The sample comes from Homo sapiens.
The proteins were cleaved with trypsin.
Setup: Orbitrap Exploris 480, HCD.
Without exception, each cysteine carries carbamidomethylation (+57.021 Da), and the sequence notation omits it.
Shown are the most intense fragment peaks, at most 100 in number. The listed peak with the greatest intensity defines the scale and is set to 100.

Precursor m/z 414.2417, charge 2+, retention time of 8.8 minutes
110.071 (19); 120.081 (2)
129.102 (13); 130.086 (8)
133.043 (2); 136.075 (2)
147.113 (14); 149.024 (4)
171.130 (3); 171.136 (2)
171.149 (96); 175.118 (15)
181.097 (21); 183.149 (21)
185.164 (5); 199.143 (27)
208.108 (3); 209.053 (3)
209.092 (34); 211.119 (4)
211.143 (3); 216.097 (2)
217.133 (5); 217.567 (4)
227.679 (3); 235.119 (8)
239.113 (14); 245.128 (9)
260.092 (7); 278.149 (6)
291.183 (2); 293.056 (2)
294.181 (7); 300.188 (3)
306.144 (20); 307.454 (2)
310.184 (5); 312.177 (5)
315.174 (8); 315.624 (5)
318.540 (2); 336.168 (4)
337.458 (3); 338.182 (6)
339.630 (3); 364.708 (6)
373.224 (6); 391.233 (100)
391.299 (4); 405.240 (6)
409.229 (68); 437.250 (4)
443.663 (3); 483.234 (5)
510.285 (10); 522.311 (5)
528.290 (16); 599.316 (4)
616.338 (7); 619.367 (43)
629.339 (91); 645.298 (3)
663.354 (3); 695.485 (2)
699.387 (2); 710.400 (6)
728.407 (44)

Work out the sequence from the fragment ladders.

The 2+ precursor at m/z 414.2417 corresponds to a neutral mass of 826.469 Da.

Here is the y series, read from the C-terminus and starting from water plus a proton (19.018):
y1 147.113: +128.095 = K
y2 294.181: +147.068 = F
y3 391.233: +97.052 = P
y4 528.290: +137.057 = H
y5 629.339: +101.049 = T
y6 728.407: +99.068 = V
MH+ minus the last y ion: 99.07 = V

b series, N-terminal residue first, counted from a proton (1.007):
b2 199.143: +198.136 = tentatively V + V
b3 300.188: +101.045 = T
b4 437.250: +137.062 = H
MH+ minus water minus the last b ion: 372.22 = a stretch of undetermined residues

The peptide VVTHPFK is the match, with a theoretical mass of 826.470 Da.

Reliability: secure
Peaks accounted for: 147.113: y1, 294.181: y2, 391.233: y3, 528.290: y4, 629.339: y5, 315.174: y5^2+, 728.407: y6, 364.708: y6^2+, 199.143: b2, 300.188: b3, 437.250: b4, 129.102: y1-H2O, 130.086: y1-NH3, 373.224: y3-H2O, 710.400: y6-H2O, 663.354: b6-H2O, 171.149: a2, 405.240: precursor-H2O^2+, 211.119: internal TH-CO, 217.133: internal PF-CO, 235.119: internal HP, 239.113: internal TH, 245.128: internal PF, 336.168: internal THP, 338.182: internal VTH, 483.234: internal THPF, 110.071: imm. H, 120.081: imm. F